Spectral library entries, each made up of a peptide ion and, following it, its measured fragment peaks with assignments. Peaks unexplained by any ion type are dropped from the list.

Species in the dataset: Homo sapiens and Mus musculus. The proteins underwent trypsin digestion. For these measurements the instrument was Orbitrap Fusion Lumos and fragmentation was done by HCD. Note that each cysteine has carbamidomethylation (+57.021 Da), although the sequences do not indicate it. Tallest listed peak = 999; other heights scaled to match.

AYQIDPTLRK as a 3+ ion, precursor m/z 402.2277
	614.40,"999" "y5"
	207.11,"823" "a2"
	307.70,"621" "y5^2"
	729.42,"348" "y6"
	517.35,"313" "y4"
	476.78,"261" "y8-18^2"
	477.28,"236" "y8-17^2"
	214.16,"199" "internal-QI-28"
	292.13,"119" "internal-YQ"
	416.30,"113" "y3"
	842.51,"109" "y7"
	298.70,"96" "y5-18^2"
	181.10,"86" "internal-PT-18"
	235.11,"83" "b2"
	365.22,"83" "y6^2"
	596.39,"70" "y5-18"
	201.12,"69" "internal-ID-28"
	147.11,"67" "y1"
	597.37,"58" "y5-17"
	363.17,"57" "b3"
	229.12,"50" "internal-ID"
	711.41,"46" "y6-18"
	303.21,"46" "y2"
	499.34,"37" "y4-18"
	468.29,"35" "internal-PTLR"
	357.18,"35" "internal-QID"
	421.76,"35" "y7^2"
	171.11,"33" "internal-PT-28"
	485.79,"28" "y8^2"
	712.40,"27" "y6-17"
	242.15,"27" "internal-QI"
	567.32,"22" "y9^2"
	200.14,"21" "y3-17^2"
	199.11,"21" "internal-PT"
	953.54,"20" "y8-17"
Match confidence: 0.99

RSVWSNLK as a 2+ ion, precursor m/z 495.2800
	730.36,"999" "b6"
	815.45,"472" "a7"
	843.45,"401" "b7"
	147.11,"288" "y1"
	486.77,"282" "p-17^2"
	616.32,"190" "b5"
	529.29,"168" "b4"
	260.20,"140" "y2"
	486.27,"104" "p-18^2"
	702.37,"99" "a6"
	598.31,"95" "b5-18"
	713.34,"66" "b6-17"
	343.21,"65" "b3"
	265.15,"57" "b4^2"
	833.45,"50" "y7"
	356.68,"46" "b6-18^2"
	461.27,"45" "y4"
	826.42,"42" "b7-17"
	374.24,"39" "y3"
	501.29,"35" "a4"
	202.08,"34" "internal-SN"
	647.35,"30" "y5"
	357.21,"29" "y3-17"
	712.35,"26" "b6-18"
	588.33,"25" "a5"
	242.19,"24" "y2-18"
	825.44,"23" "b7-18"
	159.09,"20" "immonium W"
	444.25,"20" "y4-17"
	315.21,"19" "a3"
	365.69,"14" "b6^2"
	746.42,"14" "y6"
Match confidence: 0.99

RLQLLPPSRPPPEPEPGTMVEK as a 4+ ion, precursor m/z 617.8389
	741.43,"999" "b13^2"
	761.39,"825" "y7"
	511.34,"675" "b4"
	624.42,"525" "b5"
	922.96,"502" "y17^2"
	381.20,"372" "y7^2"
	854.98,"357" "b15^2 iso1"
	854.48,"297" "b15^2"
	987.48,"214" "y9"
	874.44,"210" "y16^2"
	398.25,"178" "b3"
	227.10,"167" "internal-PE"
	615.65,"144" "y17^3"
	483.34,"127" "a4"
	596.42,"114" "a5"
	199.11,"109" "internal-PE-28"
	256.13,"101" "internal-PGT"
	664.33,"100" "y6"
	147.11,"92" "y1"
	494.25,"80" "y9^2"
	531.33,"74" "b9^2"
	913.96,"70" "y17-18^2"
	201.12,"56" "internal-VE-28"
	229.12,"55" "internal-VE"
	486.24,"52" "internal-PGTMV"
	312.71,"51" "b5^2"
	615.28,"47" "internal-PGTMVE"
	372.19,"45" "y7-18^2"
	743.38,"36" "y7-18"
	865.93,"35" "y16-18^2 iso1"
	375.22,"35" "y3"
	387.17,"32" "internal-PGTM"
	438.25,"31" "internal-PPSR"
	258.15,"31" "y2-18"
	865.43,"30" "y16-18^2"
	607.31,"27" "y5"
	872.42,"27" "y8-18"
	890.43,"27" "y8"
Match confidence: 0.99

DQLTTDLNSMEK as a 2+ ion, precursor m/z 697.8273
	244.09,"999" "b2"
	1038.48,"975" "y9"
	1151.56,"584" "y10"
	937.43,"539" "y8"
	836.38,"235" "y7"
	227.07,"179" "b2-17"
	721.36,"165" "y6"
	357.18,"161" "b3"
	494.23,"120" "y4"
	608.27,"115" "y5"
	226.08,"111" "b2-18"
	1133.55,"69" "y10-18"
	458.22,"68" "b4"
	216.10,"54" "a2"
	215.14,"50" "internal-LT"
	1020.46,"48" "y9-18"
	276.16,"47" "y2"
	407.20,"46" "y3"
	440.21,"34" "b4-18"
	147.11,"34" "y1"
	258.15,"32" "y2-18"
	340.15,"29" "b3-17"
	567.28,"29" "y10-18^2"
	919.42,"25" "y8-18"
	688.82,"25" "p-18^2"
	441.20,"24" "b4-17"
	541.26,"22" "b5-18"
	184.07,"19" "internal-NS-18"
	431.21,"19" "internal-LTTD"
	202.08,"18" "internal-NS"
	591.25,"17" "y5-17"
	187.14,"16" "internal-LT-28"
	631.31,"16" "y11-18^2"
	920.41,"14" "y8-17"
	339.17,"14" "b3-18"
	300.12,"12" "internal-TTD-18"
	197.13,"12" "internal-LT-18"
	819.36,"12" "y7-17"
	318.13,"12" "internal-TTD"
Match confidence: 0.99

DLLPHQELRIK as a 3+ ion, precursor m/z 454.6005
	201.12,"999" "a2"
	510.80,"989" "y8^2"
	462.27,"818" "y7^2"
	786.48,"497" "y6"
	200.14,"461" "y3-17^2"
	229.12,"311" "b2"
	235.12,"263" "internal-PH"
	567.34,"221" "y9^2"
	923.54,"155" "y7"
	658.42,"138" "y5"
	529.38,"80" "y4"
	502.29,"76" "y8-17^2"
	769.46,"68" "y6-17"
	501.80,"67" "y8-18^2"
	147.11,"62" "y1"
	199.18,"45" "internal-LL-28"
	207.12,"43" "internal-PH-28"
	768.47,"34" "y6-18"
	340.87,"33" "y8^3"
	558.34,"31" "y9-18^2"
	266.13,"31" "internal-HQ"
	183.15,"29" "internal-LP-28"
	348.20,"29" "internal-LPH"
	363.18,"29" "internal-PHQ"
	1020.59,"25" "y8"
	416.30,"25" "y3"
	211.14,"24" "internal-LP"
	385.23,"19" "y6-17^2"
	492.22,"18" "internal-PHQE"
	227.18,"16" "internal-LL"
	393.75,"16" "y6^2"
	324.19,"16" "b3-18"
	260.20,"15" "y2"
	342.20,"15" "b3"
	384.74,"15" "y6-18^2"
	265.20,"12" "y4^2"
	378.56,"12" "y9^3"
	623.88,"12" "y10^2"
	605.30,"10" "internal-PHQEL"
Match confidence: 0.99

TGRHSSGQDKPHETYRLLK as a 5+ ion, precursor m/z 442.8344
	578.83,"999" "y9^2"
	530.30,"687" "y8^2"
	452.24,"619" "b4"
	922.54,"602" "y7"
	463.71,"548" "b9^2"
	226.62,"540" "b4^2"
	147.11,"538" "y1"
	793.50,"381" "y6"
	313.65,"359" "b6^2"
	386.56,"299" "y9^3 iso1"
	270.14,"298" "b5^2"
	386.22,"284" "y9^3"
	304.65,"246" "b6-18^2"
	315.18,"246" "b3"
	455.20,"216" "b9-17^2"
	700.39,"216" "y11^2"
	454.70,"215" "b9-18^2"
	692.45,"215" "y5"
	439.43,"208" "p-17^5"
	260.20,"199" "y2"
	926.41,"185" "b9"
	528.96,"179" "y13^3"
	792.94,"175" "y13^2"
	569.82,"162" "y9-18^2"
	406.19,"149" "b8^2"
	342.17,"149" "b7^2"
	683.32,"139" "b7"
	527.75,"134" "b10^2"
	461.77,"125" "y7^2"
	557.96,"123" "y14^3"
	261.13,"115" "b5-18^2"
	364.16,"114" "internal-PHE"
Match confidence: 0.99